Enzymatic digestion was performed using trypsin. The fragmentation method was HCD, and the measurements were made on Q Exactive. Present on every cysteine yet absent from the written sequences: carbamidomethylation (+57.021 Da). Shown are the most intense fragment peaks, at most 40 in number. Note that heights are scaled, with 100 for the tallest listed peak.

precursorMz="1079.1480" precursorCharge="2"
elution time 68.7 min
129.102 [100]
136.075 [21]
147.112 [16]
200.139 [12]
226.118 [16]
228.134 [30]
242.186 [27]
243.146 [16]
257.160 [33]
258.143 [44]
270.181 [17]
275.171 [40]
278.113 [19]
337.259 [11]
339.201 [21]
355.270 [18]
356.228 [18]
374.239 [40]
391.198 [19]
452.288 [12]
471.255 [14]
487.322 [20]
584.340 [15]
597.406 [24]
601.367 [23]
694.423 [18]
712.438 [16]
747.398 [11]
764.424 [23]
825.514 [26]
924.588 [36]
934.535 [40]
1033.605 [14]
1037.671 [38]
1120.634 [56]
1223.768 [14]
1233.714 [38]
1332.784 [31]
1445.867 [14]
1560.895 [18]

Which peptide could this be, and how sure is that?
LKLNKDIVISVGIYNLVQK [90%]

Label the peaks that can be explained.
mz,ion
129.102,y(1)-H2O
136.075,Y immonium
147.112,y(1)
200.139,int(LN-CO)
228.134,int(LN)
242.186,b(2)
243.146,int(NK)
257.160,y(2)-H2O
258.143,y(2)-NH3
270.181,int(VGI)
275.171,y(2)
278.113,int(YN)
337.259,b(3)-H2O
355.270,b(3)
356.228,y(3)-H2O
374.239,y(3)
391.198,int(IYN)
452.288,b(4)-NH3
471.255,int(LNKD)
487.322,y(4)
584.340,y(5)-NH3
597.406,b(5)
601.367,y(5)
694.423,b(6)-H2O
712.438,b(6)
747.398,y(6)-NH3
764.424,y(6)
825.514,b(7)
924.588,b(8)
934.535,y(8)
1033.605,y(9)
1037.671,b(9)
1120.634,y(10)
1223.768,b(11)
1233.714,y(11)
1332.784,y(12)
1445.867,y(13)
1560.895,y(14)

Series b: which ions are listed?
b2, b3, b5, b6, b7, b8, b9 and b11.

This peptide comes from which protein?
X-ray repair cross-complementing protein 6 (XRCC6, P12956), residues 261 to 279.

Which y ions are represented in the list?
y1, y2, y3, y4, y5, y6, y8, y9, y10, y11, y12, y13 and y14.

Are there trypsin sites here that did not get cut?
2 in total, after K2 and K5.